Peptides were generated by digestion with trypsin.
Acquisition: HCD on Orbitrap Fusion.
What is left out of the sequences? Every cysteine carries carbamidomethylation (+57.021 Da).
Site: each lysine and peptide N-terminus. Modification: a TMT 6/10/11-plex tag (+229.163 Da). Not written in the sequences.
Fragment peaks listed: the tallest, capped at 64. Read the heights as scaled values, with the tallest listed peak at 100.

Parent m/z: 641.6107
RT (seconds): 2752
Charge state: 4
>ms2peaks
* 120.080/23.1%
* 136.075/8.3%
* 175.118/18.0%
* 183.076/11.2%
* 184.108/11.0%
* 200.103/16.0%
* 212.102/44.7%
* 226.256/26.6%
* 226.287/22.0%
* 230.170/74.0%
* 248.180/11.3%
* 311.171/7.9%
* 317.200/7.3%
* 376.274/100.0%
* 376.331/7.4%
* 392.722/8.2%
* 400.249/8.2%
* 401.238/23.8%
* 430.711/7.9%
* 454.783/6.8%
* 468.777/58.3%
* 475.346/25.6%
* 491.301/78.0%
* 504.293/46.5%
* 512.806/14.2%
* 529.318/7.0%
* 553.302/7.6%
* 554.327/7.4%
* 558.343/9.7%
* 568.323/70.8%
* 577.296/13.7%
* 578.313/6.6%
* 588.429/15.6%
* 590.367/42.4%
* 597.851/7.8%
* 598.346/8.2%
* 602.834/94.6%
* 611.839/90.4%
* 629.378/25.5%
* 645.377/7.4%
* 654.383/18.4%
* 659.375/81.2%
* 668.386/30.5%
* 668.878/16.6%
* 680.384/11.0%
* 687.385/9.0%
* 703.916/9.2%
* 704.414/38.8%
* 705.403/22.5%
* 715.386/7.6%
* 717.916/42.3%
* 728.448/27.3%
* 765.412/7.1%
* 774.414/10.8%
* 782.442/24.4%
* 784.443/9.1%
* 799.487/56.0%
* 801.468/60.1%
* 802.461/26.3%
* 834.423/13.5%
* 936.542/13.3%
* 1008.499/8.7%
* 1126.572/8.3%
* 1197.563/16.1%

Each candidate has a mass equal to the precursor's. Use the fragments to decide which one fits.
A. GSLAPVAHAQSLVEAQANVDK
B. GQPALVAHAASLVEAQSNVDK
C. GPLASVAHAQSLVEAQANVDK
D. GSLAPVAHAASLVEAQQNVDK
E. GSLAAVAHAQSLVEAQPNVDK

E.

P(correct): 0.99
What each peak is: 184.11 -> int. PN-CO, 200.10 -> int. AQ, 212.10 -> int. PN, 230.17 -> whole tag, 311.17 -> int. PNV, 376.27 -> y1, 392.72 -> y5-NH3^2, 401.24 -> y5^2, 468.78 -> b8^2, 491.30 -> y2, 504.29 -> b9^2, 558.34 -> b4, 568.32 -> b10^2, 590.37 -> y3, 602.83 -> b11-H2O^2, 611.84 -> b11^2, 629.38 -> b5, 659.38 -> b12-H2O^2, 668.39 -> b12^2, 687.39 -> y4-NH3, 704.41 -> y4, 717.92 -> b13^2, 728.45 -> b6, 782.44 -> b14^2, 784.44 -> y5-NH3, 799.49 -> b7, 801.47 -> y5, 936.54 -> b8